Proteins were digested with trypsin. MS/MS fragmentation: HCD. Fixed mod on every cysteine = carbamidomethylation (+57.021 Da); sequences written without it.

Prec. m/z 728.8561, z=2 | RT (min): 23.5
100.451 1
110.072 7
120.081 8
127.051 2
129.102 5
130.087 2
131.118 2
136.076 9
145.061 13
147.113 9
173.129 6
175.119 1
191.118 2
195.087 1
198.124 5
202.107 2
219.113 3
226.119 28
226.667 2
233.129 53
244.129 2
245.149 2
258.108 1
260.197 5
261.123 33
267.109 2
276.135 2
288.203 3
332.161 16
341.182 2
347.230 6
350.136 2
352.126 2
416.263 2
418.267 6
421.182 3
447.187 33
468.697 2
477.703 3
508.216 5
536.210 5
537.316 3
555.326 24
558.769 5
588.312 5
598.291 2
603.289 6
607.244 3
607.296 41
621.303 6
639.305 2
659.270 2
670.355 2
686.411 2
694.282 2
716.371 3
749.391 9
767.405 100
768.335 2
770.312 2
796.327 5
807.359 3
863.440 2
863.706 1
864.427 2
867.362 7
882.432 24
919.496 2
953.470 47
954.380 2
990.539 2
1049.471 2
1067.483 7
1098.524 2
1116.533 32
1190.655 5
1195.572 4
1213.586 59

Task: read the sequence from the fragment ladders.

The precursor is at m/z 728.8561, its charge is 2+, and its neutral mass is 1455.698 Da.

y ladder as read from the C-terminus, with water plus a proton (19.018) as the base:
y1 147.113: +128.095 = K
y2 260.197: +113.084 = L/I
y3 347.230: +87.033 = S
y4 418.267: +71.037 = A
y5 555.326: +137.059 = H
y6 670.355: +115.029 = D
y7 767.405: +97.050 = P
y8 882.432: +115.027 = D
y9 953.470: +71.038 = A
y10 1116.533: +163.063 = Y
y11 1213.586: +97.053 = P
Step from the final y ion to the whole peptide (MH+): 243.12 = perhaps D + K, or G + W, or R + S (order unknown)

b ladder, starting at 1.007 for a proton, read from the N-terminus:
b(n) 145.061: +144.054 = perhaps G + S (order unknown)
b(n) 244.129: +99.068 = V
b(n) 341.182: +97.053 = P

From these steps alone: (144.054 Da)VPYADPDHASLK. I and L are not distinguished.

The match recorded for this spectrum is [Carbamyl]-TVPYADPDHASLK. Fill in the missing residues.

[Carbamyl]-T weighs 144.053, for the gap of 144.054.
Its calculated mass is 1455.699 Da, and the precursor gives 1455.698.

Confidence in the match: fairly confident
Matched peaks:
147.11  y1
260.20  y2
347.23  y3
418.27  y4
555.33  y5
670.36  y6
767.41  y7
882.43  y8
953.47  y9
1116.53  y10
558.77  y10(2+)
1213.59  y11
607.30  y11(2+)
145.06  b1
244.13  b2
341.18  b3
129.10  y1-H2O
130.09  y1-NH3
537.32  y5-H2O
749.39  y7-H2O
864.43  y8-H2O
1098.52  y10-H2O
1195.57  y11-H2O
598.29  y11-H2O(2+)
226.12  b2-H2O
233.13  internal PY-CO
261.12  internal PY
332.16  internal PYA
350.14  internal YAD
421.18  internal PDHA
447.19  internal PYAD
508.22  internal PDHAS
621.30  internal PDHASL
659.27  internal PYADPD
110.07  immonium H
136.08  immonium Y